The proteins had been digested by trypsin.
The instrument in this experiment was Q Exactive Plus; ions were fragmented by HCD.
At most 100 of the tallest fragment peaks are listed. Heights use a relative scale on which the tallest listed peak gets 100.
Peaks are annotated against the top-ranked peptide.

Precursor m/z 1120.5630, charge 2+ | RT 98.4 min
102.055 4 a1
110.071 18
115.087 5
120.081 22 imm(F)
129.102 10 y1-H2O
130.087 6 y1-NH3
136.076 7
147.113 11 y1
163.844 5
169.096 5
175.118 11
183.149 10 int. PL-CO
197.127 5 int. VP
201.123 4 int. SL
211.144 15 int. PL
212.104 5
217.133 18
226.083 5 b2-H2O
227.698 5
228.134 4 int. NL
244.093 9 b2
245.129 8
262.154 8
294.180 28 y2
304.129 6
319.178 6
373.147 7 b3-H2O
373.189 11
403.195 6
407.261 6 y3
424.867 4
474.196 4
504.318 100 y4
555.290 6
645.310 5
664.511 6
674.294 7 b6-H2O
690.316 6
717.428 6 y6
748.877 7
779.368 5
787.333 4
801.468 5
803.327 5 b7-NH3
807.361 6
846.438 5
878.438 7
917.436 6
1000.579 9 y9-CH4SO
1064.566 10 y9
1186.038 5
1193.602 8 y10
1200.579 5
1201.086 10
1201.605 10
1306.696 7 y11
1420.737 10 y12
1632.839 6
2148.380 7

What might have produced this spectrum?
ENFGPFQNLESLM[+15.9949]NVPLFK
Match probability: 99%